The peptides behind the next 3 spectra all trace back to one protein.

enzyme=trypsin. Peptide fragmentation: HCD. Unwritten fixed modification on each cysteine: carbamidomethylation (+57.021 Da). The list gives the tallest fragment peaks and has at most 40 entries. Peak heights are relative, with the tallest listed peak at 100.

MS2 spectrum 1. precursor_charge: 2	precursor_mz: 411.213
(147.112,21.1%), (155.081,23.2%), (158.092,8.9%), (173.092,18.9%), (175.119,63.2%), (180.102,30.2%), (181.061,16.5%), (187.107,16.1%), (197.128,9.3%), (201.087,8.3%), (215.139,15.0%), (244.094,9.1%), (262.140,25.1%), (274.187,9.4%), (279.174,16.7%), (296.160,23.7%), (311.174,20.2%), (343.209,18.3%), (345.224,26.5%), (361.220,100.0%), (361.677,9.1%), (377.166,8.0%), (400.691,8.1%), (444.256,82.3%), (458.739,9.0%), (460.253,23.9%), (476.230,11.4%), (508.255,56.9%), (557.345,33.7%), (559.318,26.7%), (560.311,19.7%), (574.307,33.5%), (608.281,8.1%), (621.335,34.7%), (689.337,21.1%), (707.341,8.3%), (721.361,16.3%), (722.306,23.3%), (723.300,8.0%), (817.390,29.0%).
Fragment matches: y1-NH3 = 158.09; a2 = 173.09; y1 = 175.12; b2 = 201.09; y2 = 274.19; y5-CH4SO^2 = 279.17; b3-H2O = 296.16; y5^2 = 311.17; y3-H2O = 343.21; y3 = 361.22; y4-CH4SO = 444.26; y4 = 508.26; y5 = 621.34
Possible sequences:
1) EALM(+15.99)SVR - firm

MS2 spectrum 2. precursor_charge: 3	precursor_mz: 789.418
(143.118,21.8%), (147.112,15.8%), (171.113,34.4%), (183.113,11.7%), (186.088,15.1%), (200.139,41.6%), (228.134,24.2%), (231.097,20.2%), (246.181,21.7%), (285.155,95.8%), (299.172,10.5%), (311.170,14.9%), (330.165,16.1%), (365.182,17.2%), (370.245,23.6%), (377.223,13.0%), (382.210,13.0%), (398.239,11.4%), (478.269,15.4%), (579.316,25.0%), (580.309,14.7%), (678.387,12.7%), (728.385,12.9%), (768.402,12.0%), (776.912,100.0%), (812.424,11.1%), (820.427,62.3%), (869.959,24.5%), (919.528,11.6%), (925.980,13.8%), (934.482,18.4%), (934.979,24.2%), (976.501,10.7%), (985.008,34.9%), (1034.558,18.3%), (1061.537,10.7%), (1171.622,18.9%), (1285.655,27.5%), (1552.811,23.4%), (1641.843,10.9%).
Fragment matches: a2 = 143.12; y1 = 147.11; b2 = 171.11; AN internal = 186.09; NL-CO internal = 200.14; NL internal = 228.13; TE internal = 231.10; y2 = 246.18; b3 = 285.16; ANL internal = 299.17; TEV internal = 330.17; a4 = 370.25; y3 = 377.22; PGIN internal = 382.21; b4 = 398.24; y4 = 478.27; y5 = 579.32; y6 = 678.39; y13^2 = 728.39; y14-NH3^2 = 768.40; y14^2 = 776.91; y15^2 = 820.43; y16^2 = 869.96; y8 = 919.53; y17^2 = 934.48; y17^2+i = 934.98; y18-NH3^2 = 976.50; y18^2 = 985.01; y9 = 1034.56; y10 = 1171.62; y11 = 1285.66; y14 = 1552.81
Possible sequences:
1) VANLTEVSPGINHDQIVTTMVK - firm

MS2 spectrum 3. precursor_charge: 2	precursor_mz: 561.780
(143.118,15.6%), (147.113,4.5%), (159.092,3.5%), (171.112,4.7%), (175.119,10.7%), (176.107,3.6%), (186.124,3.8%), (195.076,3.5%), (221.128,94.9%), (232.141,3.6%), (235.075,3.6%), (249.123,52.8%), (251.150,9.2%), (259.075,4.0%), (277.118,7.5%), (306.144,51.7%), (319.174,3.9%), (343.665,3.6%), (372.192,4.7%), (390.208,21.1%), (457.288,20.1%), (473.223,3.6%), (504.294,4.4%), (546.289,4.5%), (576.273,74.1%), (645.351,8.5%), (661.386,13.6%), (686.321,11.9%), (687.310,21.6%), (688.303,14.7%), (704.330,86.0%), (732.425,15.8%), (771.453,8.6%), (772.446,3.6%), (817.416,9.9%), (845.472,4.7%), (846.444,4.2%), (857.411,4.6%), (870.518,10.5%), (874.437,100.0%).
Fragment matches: GI-CO internal = 143.12; GI internal = 171.11; y1 = 175.12; a2 = 221.13; y2 = 232.14; b2 = 249.12; b3 = 306.14; y3 = 319.17; y7-H2O^2 = 343.67; y4 = 390.21; y6 = 576.27; y7-H2O = 686.32; y7-NH3 = 687.31; y7 = 704.33; y8 = 817.42; y9-NH3 = 857.41; y9 = 874.44
Possible sequences:
1) TFGIQGEASGR - firm

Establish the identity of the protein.
Lipoate-protein ligase A (lplA, P60809, Bdellovibrio bacteriovorus).

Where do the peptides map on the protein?
TFGIQGEASGR (111-121), VANLTEVSPGINHDQIVTTMVK (185-206), EALMSVR (310-316).

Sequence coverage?
40 out of 339 residues (12%).